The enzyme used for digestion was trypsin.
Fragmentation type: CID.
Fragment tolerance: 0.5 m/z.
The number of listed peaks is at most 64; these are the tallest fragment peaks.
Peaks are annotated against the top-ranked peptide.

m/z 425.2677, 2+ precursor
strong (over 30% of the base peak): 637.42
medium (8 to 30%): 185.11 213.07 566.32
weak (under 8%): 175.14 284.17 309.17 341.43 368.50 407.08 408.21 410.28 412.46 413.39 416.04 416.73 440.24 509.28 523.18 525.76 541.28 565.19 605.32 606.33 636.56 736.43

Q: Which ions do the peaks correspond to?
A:
| m/z | ion |
|---|---|
| 309.17 | y3 |
| 410.28 | y4 |
| 509.28 | y5 |
| 566.32 | y6 |
| 637.42 | y7 |
| 736.43 | y8 |
| 213.07 | b2 |
| 284.17 | b3 |
| 440.24 | b5 |
| 541.28 | b6 |
| 185.11 | a2 |

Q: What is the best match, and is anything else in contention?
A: IVAGVTPGK[Label:13C(6)15N(2)] (confident, 99%)

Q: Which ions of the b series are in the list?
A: b2, b3, b5 and b6.

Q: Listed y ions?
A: y3, y4, y5, y6, y7 and y8.

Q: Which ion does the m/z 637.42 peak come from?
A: The signal at m/z 637.42 corresponds to y7, namely the last 7 residues (AGVTPGK), charge 1+.